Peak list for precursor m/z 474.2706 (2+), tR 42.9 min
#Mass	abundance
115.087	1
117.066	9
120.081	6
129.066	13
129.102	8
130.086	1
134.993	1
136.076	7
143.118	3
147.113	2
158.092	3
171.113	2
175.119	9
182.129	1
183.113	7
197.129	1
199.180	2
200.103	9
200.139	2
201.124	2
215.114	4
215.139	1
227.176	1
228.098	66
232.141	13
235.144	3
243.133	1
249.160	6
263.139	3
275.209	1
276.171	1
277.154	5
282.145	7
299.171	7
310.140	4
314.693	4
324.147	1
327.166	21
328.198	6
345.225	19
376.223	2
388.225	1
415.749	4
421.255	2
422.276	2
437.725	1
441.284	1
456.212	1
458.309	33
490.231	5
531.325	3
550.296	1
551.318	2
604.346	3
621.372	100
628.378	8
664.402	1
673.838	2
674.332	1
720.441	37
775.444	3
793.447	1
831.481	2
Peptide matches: {"[+42.0106]-GQVYILGR": "99%"}
Monoisotopic mass: 946.5236 Da
Precursor error: +3.2 ppm
Cleavages seen: 6 of 7
Protein's organism: Homo sapiens
Precursor neutral mass: 946.527 Da
Stretches of unproven order: G1-Q2
Fragment matches:
- y(5), 621.372
- b(2), 228.098
- y(6), 720.441
- y(4), 458.309
- b(3), 327.166
- y(3), 345.225
- y(2), 232.141
- a(2), 200.103
- y(1), 175.119
- immonium Y, 136.076
- a(3), 299.171
- y(3)-NH3, 328.198
- YI-CO internal, 249.160
- YI internal, 277.154
- b(4), 490.231
- y(2)-NH3, 215.114
- b(3)-NH3, 310.140
- y(1)-NH3, 158.092
- VY-CO internal, 235.144
- LG-CO internal, 143.118
- y(5)-NH3, 604.346
- VY internal, 263.139
- LG internal, 171.113
- VYI internal, 376.223
- y(7)-NH3, 831.481
- IL-CO internal, 199.180
- y(4)-NH3, 441.284
- IL internal, 227.176

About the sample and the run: Taxon: Homo sapiens. The peptides come from proteins digested with trypsin. The data were collected using HCD fragmentation.